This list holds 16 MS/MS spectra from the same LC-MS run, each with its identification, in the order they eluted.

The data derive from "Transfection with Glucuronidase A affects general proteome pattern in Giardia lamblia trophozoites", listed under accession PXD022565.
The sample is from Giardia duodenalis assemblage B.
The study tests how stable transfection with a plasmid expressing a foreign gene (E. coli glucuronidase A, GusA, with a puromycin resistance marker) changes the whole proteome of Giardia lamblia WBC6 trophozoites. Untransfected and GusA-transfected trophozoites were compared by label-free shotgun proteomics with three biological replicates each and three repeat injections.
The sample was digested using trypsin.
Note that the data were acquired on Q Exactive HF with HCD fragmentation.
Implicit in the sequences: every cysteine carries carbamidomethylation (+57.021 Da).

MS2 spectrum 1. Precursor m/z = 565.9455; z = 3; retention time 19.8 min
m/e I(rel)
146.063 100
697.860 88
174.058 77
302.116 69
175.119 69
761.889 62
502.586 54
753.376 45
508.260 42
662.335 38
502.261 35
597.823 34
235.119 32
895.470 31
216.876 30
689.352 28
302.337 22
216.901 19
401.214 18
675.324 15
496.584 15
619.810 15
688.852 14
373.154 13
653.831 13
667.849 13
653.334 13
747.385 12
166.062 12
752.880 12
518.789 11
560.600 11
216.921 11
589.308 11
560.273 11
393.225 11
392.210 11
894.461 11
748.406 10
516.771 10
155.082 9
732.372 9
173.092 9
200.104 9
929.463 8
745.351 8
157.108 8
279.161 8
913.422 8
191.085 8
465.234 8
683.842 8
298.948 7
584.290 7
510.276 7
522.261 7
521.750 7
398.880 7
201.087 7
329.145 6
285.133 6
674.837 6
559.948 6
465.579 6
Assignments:
146.063  a1
157.108  y1-H2O
173.092  int. AE-CO
174.058  b1
175.119  y1
200.104  int. QA
201.087  int. AE
279.161  y4++
302.116  b2
329.145  int. QAE
373.154  b3
392.210  y6++
401.214  y3
465.579  y12+++
508.260  y13+++
510.276  y8-NH3++
518.789  y8++
559.948  precursor-H2O+++
560.273  precursor-NH3+++
589.308  y10-NH3++
597.823  y10++
653.334  y11-H2O++
653.831  y11-NH3++
662.335  y11++
688.852  y12-H2O++
689.352  y12-NH3++
697.860  y12++
752.880  y13-H2O++
753.376  y13-NH3++
761.889  y13++
913.422  b8
Shortlist:
1. [+42.0106]-MQAESAPRPERPER [99%]

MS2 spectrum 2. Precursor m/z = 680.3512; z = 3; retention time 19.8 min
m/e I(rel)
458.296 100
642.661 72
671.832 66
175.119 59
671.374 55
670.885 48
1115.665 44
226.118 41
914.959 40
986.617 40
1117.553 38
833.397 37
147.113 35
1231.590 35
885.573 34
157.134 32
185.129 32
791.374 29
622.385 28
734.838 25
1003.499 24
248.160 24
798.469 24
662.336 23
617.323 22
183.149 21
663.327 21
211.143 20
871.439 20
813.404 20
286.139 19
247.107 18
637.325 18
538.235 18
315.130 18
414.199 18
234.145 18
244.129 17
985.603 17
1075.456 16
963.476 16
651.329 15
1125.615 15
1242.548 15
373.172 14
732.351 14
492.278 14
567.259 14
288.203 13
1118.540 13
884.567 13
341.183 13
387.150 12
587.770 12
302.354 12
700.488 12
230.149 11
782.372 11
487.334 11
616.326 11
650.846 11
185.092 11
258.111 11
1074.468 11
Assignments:
147.113  y1
183.149  a2
211.143  b2
230.149  y2-H2O
248.160  y2
315.130  int. DQA
341.183  int. PKD
387.150  int. PSSD
458.296  y4
492.278  y9++
782.372  b16-H2O++
791.374  b16++
798.469  y7
871.439  y17++
914.959  y18++
963.476  y19++
Shortlist:
1. LPSSDQAGGKDANPKDPLTK [90%]

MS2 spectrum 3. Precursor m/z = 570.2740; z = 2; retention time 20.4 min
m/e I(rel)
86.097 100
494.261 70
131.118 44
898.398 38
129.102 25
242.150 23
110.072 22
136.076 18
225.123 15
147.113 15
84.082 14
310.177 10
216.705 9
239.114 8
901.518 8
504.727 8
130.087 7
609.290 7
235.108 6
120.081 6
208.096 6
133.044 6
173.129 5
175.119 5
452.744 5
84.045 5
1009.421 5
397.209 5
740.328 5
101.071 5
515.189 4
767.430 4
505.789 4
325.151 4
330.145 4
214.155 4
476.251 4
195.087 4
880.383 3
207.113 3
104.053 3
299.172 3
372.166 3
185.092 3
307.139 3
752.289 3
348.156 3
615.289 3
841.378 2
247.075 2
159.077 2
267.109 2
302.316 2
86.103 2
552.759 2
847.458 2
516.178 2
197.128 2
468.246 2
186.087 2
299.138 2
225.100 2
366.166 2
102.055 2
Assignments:
84.045  Imm-Q-NH3
84.082  Imm-K-NH3
86.097  Imm-L/I
101.071  Imm-Q
104.053  Imm-M
129.102  y1-H2O
130.087  y1-NH3
136.076  Imm-Y
147.113  y1
159.077  int. GT
185.092  int. PS
186.087  int. QG
214.155  a2
225.123  b2-NH3
242.150  b2
247.075  int. MD
299.172  b3
310.177  y2
330.145  int. PSY-H2O
348.156  int. PSY
397.209  y3
476.251  y4-H2O
494.261  y4
504.727  y9-H2O++
609.290  y5
740.328  y6
841.378  y7
880.383  y8-H2O
898.398  y8
1009.421  y9-NH3
Shortlist:
1. LQGTMDPSYK [99%]

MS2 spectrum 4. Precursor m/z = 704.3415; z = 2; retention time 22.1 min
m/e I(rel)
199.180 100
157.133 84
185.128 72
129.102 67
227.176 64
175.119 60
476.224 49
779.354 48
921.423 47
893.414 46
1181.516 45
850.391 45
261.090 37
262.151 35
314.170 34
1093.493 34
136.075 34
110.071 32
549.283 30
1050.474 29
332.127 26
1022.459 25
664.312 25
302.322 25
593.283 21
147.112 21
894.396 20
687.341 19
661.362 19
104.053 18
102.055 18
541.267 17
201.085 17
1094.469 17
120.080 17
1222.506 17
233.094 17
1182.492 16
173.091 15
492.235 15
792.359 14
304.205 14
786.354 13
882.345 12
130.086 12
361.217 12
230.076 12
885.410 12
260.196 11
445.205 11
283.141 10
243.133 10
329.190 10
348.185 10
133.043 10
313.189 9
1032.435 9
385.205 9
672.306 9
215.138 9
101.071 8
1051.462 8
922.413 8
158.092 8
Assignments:
102.055  Imm-E
104.053  Imm-M
129.102  y1-H2O
130.086  y1-NH3
147.112  y1
199.180  a2
227.176  b2
332.127  int. MEA
348.185  y3
492.235  y5
593.283  y6
779.354  y8
850.391  y9
921.423  y10
1050.474  y11
1181.516  y12
Shortlist:
1. LIMEAAGETGSSNK [99%]

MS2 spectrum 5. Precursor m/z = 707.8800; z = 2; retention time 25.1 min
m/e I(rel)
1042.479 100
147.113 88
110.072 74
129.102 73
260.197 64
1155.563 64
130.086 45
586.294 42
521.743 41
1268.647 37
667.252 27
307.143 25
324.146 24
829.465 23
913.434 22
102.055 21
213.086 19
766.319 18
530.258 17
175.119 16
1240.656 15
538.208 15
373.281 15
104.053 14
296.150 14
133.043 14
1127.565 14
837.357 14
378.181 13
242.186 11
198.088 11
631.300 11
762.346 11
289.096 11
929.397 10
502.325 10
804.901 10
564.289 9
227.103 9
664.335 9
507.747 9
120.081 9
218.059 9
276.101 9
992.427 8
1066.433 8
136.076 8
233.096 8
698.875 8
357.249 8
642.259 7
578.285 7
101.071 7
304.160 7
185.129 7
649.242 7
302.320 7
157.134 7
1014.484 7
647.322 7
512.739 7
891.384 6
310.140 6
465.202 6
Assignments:
102.055  Imm-E
129.102  y1-H2O
130.086  y1-NH3
147.113  y1
213.086  int. DP
242.186  y2-H2O
260.197  y2
373.281  y3
502.325  y4
512.739  b9-H2O++
521.743  b9++
578.285  b10++
586.294  b5
698.875  precursor-H2O++
829.465  y7
913.434  b8
1014.484  a9
1042.479  b9
1127.565  a10
1155.563  b10
1240.656  a11
1268.647  b11
Shortlist:
1. ISNRDPTEEILK [90%]

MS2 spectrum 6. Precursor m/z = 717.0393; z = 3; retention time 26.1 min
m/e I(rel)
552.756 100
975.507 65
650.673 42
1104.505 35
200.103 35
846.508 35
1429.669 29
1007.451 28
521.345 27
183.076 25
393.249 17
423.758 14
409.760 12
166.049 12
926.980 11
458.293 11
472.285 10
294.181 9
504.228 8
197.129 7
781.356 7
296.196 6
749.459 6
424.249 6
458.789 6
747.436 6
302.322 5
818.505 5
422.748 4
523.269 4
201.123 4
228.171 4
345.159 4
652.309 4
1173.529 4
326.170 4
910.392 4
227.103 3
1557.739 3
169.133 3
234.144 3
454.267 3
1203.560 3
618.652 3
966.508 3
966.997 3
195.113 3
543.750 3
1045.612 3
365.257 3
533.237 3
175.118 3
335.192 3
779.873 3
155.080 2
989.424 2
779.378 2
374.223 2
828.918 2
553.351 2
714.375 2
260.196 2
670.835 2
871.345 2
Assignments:
169.133  int. PV-CO
183.076  b2-NH3
195.113  int. PP
197.129  int. PV
200.103  b2
227.103  int. PE
228.171  int. VK
234.144  y2
294.181  int. PPV
296.196  int. PVV
326.170  int. PEV
335.192  y3
393.249  int. PPVV
454.267  int. VKPE
504.228  y9++
521.345  int. PPVVK
523.269  y5
543.750  y10-H2O++
552.756  y10++
650.673  y18+++
652.309  y6
779.378  y14++
779.873  y14++ M+1
781.356  y7
828.918  y15++
910.392  y8
926.980  y17++
966.508  y18-H2O++
966.997  y18-NH3++
975.507  y18++
1007.451  y9
1045.612  b10
1104.505  y10
1203.560  y11
1429.669  y13
Shortlist:
1. AQPPVVKPEVPPEEETSTSK [99%]

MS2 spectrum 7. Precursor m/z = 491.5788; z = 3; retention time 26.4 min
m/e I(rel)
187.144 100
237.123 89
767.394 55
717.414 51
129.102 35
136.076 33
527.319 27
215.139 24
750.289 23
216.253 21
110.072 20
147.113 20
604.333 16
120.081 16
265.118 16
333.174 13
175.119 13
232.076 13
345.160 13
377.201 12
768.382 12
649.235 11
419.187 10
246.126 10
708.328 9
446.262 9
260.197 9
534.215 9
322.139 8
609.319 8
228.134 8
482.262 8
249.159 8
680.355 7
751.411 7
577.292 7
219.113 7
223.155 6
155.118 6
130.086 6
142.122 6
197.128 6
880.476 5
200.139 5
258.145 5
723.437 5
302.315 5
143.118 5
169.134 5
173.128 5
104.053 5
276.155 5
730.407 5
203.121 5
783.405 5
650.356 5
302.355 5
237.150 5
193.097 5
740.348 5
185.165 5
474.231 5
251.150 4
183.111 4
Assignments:
419.187  y3
527.319  b5
534.215  y4
649.235  y5
723.437  b7
750.289  y6
Shortlist:
1. KLDGLPVTDDDRE [90%]

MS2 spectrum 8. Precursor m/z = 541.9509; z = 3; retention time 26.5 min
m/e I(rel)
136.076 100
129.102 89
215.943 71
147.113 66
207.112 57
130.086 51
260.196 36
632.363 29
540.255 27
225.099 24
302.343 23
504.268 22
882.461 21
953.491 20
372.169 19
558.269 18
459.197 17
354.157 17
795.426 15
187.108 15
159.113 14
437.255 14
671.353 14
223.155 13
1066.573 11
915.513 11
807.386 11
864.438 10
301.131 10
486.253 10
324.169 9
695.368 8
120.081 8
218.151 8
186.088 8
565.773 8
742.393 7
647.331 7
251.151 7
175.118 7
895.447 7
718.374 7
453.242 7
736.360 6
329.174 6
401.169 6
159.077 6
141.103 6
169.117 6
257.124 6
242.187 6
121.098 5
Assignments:
129.102  y1-H2O
130.086  y1-NH3
136.076  Imm-Y
147.113  y1
159.077  int. AS
159.113  int. SV-CO
187.108  int. SV
207.112  a2
225.099  int. HS
242.187  y2-H2O
260.196  y2
301.131  int. YH
324.169  int. HSV
354.157  b3-H2O
372.169  b3
437.255  int. HSVI
459.197  b4
486.253  y4-H2O
504.268  y4
540.255  b5-H2O
558.269  b5
632.363  y5
671.353  b6
695.368  y12++
742.393  b7
795.426  y6
864.438  y7-H2O
882.461  y7
953.491  y8
1066.573  y9
Shortlist:
1. AYHSVIASYKDEIK [99%]

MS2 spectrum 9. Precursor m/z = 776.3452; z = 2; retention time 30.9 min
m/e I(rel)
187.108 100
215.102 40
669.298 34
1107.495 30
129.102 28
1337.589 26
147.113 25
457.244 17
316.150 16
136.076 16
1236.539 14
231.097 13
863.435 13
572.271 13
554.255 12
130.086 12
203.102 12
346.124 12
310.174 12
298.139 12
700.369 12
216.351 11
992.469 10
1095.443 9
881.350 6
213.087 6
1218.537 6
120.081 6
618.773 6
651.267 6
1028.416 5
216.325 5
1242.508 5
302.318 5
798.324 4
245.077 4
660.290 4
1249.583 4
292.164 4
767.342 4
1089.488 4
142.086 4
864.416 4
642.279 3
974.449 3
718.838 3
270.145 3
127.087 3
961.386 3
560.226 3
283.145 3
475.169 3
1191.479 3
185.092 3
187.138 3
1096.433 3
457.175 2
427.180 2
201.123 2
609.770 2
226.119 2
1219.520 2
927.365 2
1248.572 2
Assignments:
120.081  Imm-F
129.102  y1-H2O
130.086  y1-NH3
136.076  Imm-Y
147.113  y1
187.108  a2
201.123  int. VT
203.102  int. TE-CO
213.087  int. TE-H2O
215.102  b2
231.097  int. TE
245.077  int. ED
292.164  y2-H2O
298.139  b3-H2O
310.174  y2
316.150  b3
346.124  int. TED
427.180  b4-H2O
457.244  y3
475.169  int. TEDE
554.255  y8++
560.226  b5
572.271  y4
609.770  y9-H2O++
618.773  y9++
660.290  y10-H2O++
669.298  y10++
700.369  y5
718.838  y11++
767.342  precursor-H2O++
863.435  y6
974.449  y7-H2O
992.469  y7
1089.488  y8-H2O
1095.443  b9
1107.495  y8
1218.537  y9-H2O
1219.520  y9-NH3
1236.539  y9
1242.508  b10
1337.589  y10
Shortlist:
1. DVTEDEYKDFYK [99%]

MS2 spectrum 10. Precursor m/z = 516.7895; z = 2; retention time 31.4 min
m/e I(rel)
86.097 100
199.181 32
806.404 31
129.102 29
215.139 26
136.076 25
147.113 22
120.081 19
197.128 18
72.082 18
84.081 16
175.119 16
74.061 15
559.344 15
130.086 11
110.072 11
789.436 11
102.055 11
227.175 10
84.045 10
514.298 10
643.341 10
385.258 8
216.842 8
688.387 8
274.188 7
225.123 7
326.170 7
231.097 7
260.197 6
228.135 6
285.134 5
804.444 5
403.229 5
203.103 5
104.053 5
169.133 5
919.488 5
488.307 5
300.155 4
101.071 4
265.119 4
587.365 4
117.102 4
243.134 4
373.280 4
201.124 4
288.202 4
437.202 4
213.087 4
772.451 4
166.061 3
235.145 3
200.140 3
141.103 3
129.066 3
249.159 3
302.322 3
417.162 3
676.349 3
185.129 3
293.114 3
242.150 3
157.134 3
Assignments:
84.045  Imm-E-H2O
86.097  Imm-L/I
102.055  Imm-E
136.076  Imm-Y
175.119  y1
199.181  a2
227.175  b2
288.202  y2
385.258  y3
514.298  y4
643.341  y5
806.404  y6
919.488  y7
Shortlist:
1. LLYEEPLR [99%]

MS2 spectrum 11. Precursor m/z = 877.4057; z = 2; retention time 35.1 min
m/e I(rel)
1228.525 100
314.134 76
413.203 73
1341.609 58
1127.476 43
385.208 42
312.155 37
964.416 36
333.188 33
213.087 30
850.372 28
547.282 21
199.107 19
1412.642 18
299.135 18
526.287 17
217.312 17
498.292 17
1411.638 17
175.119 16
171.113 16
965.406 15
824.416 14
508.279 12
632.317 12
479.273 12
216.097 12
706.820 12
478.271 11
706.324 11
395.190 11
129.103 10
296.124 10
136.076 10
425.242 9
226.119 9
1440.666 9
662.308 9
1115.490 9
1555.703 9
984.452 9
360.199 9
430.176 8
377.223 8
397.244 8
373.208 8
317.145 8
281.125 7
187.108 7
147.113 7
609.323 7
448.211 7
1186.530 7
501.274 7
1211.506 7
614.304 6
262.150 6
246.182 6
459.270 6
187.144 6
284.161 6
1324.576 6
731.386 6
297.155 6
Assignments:
136.076  Imm-Y
171.113  a2
175.119  y1
199.107  b2
213.087  int. PD
296.124  b3-H2O
312.155  int. PDV
314.134  b3
333.188  y3
385.208  a4
395.190  b4-H2O
413.203  b4
425.242  int. PDVI
448.211  y4
498.292  a5
508.279  b5-H2O
526.287  b5
547.282  y5
609.323  b6-H2O
662.308  y6
850.372  y8
964.416  y9
1127.476  y10
1211.506  y11-NH3
1228.525  y11
1324.576  y12-NH3
1341.609  y12
1440.666  y13
1555.703  y14
Shortlist:
1. TPDVITYNGMDVDSAR [99%]
Another precursor seems to contribute: QSTMPSNMQAAAPQAMCPMHVAGGR (3+), giving b2 216.097, b3 317.145, y4 360.199, y5 459.270, y8 824.416, y9 984.452, y10 1115.490, y11 1186.530, y13 1411.638

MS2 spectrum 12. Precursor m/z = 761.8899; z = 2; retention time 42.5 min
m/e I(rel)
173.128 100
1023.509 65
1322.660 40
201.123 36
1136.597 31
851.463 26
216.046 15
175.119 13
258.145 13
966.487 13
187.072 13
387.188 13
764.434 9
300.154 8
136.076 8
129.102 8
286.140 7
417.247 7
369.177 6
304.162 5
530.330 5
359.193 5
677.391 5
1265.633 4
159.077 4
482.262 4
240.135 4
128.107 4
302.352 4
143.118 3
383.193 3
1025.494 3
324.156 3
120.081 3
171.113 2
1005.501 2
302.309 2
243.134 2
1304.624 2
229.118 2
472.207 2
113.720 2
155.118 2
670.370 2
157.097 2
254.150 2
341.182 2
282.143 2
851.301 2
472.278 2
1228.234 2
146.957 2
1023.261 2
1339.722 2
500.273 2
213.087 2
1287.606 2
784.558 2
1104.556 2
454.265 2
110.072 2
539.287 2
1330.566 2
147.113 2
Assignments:
120.081  Imm-F
129.102  int. VG-CO
143.118  int. LG-CO
157.097  int. VG
159.077  int. GE-CO
171.113  int. LG
173.128  a2
175.119  y1
187.072  int. GE
201.123  b2
240.135  b3-H2O
243.134  int. EL
258.145  b3
282.143  int. GEL-H2O
286.140  int. VGE
300.154  int. GEL
304.162  y2
359.193  a4
369.177  b4-H2O
387.188  b4
417.247  y3
472.278  a5
482.262  b5-H2O
500.273  b5
530.330  y4
539.287  b6-H2O
677.391  y5
764.434  y6
851.463  y7
966.487  y8
1005.501  y9-H2O
1023.509  y9
1136.597  y10
1265.633  y11
1322.660  y12
Shortlist:
1. TVGELGDSSFLLER [99%]

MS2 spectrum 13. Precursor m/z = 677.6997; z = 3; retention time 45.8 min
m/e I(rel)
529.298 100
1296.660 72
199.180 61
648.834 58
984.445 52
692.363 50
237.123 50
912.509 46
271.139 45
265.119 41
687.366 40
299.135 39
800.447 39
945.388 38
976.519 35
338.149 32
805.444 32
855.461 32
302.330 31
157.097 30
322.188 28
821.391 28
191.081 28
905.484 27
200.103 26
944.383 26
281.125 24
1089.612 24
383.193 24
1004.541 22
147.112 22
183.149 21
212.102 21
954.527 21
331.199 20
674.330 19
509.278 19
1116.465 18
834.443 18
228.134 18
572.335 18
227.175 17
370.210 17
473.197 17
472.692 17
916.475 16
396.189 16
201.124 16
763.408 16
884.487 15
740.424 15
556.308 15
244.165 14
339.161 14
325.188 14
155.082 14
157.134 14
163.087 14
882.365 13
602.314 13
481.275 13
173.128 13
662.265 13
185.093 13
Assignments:
147.112  y1
199.180  a2
227.175  b2
602.314  y16+++
648.834  y11++
740.424  y6
821.391  b15-NH3++
855.461  y7
954.527  y8
1296.660  y11
Shortlist:
1. LLPSNPIPNMVDTHEILK [90%]

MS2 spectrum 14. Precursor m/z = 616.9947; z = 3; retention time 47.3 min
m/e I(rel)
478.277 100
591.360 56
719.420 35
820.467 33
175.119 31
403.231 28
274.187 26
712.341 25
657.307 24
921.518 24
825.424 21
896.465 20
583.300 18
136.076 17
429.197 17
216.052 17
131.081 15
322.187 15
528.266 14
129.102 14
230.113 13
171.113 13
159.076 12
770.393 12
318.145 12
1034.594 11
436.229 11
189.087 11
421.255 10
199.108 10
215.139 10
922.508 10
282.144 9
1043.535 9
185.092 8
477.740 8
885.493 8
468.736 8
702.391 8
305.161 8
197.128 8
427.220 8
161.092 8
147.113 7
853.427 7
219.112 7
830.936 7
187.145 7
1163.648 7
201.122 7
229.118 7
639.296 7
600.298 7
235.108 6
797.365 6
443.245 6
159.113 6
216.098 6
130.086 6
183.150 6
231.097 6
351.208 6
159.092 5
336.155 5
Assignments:
131.081  a2
159.076  b2
171.113  int. LG
175.119  y1
187.145  int. LT-CO
197.128  int. LT-H2O
199.108  int. TP
201.122  int. EV-CO
215.139  int. LT
229.118  int. EV
230.113  int. TQ
231.097  int. TE
305.161  y2-NH3
322.187  y2
421.255  y3
429.197  int. PTTE
478.277  y4
528.266  int. PTTEV
591.360  y5
657.307  int. PTTEVE
702.391  y6-NH3
719.420  y6
797.365  b8-H2O
820.467  y7
921.518  y8
1034.594  y9
1163.648  y10
Shortlist:
1. GTPTTEVELTTQLGVFR [99%]

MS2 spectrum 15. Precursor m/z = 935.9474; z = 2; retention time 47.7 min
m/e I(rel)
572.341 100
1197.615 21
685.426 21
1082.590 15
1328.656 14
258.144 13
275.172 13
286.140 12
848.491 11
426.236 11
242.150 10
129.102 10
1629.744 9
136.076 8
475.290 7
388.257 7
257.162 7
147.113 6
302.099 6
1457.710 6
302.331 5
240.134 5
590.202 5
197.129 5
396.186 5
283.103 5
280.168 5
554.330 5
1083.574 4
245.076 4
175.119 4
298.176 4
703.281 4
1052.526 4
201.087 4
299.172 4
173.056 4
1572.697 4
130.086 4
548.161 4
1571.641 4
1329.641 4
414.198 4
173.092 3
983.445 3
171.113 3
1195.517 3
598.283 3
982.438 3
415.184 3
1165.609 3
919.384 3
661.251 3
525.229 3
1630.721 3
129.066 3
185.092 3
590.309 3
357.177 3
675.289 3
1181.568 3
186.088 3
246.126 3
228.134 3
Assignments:
129.066  b2
129.102  y1-H2O
130.086  y1-NH3
136.076  Imm-Y
147.113  y1
171.113  int. LG
173.056  int. GD
185.092  int. PS
242.150  b3
245.076  int. DE
257.162  y2-H2O
258.144  y2-NH3
275.172  y2
280.168  int. LPS-H2O
286.140  int. LGD
298.176  int. LPS
299.172  b4
302.099  int. GDE
357.177  int. ALGD
388.257  y3
396.186  b5-H2O
414.198  b5
415.184  int. LGDE
426.236  int. PSIQ
475.290  y4
525.229  b6-H2O
554.330  y5-H2O
572.341  y5
590.309  y10-H2O++
685.426  y6
848.491  y7
1082.590  y9
1197.615  y10
1328.656  y11
1457.710  y12
1629.744  y14
Shortlist:
1. GALGDEMDFSYLPSIQK [99%]

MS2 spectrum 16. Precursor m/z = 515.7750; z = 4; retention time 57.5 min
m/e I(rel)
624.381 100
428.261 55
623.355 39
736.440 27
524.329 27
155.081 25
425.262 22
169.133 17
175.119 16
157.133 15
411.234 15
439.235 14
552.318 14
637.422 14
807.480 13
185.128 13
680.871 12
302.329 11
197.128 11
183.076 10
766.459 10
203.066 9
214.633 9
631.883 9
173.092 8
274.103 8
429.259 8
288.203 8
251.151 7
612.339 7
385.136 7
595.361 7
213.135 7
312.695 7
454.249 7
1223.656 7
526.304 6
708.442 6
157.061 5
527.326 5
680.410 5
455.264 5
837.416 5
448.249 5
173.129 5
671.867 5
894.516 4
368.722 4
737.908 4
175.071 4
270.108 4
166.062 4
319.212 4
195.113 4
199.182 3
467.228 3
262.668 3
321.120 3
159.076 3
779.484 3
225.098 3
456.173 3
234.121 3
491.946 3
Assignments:
173.092  a2
175.119  y1
183.076  b2-H2O
213.135  y3++
262.668  y4++
270.108  b3-H2O
274.103  int. ASD
288.203  y2
319.212  y5++
385.136  b4-H2O
425.262  y3
454.249  y11+++
456.173  b5-H2O
467.228  int. HSLE
491.946  y12+++
524.329  y4
612.339  y10++
637.422  y5
671.867  y11-H2O++
680.871  y11++
766.459  y6
837.416  b8
894.516  y7
Shortlist:
1. EASDAIIHSLEQELVHLR [99%]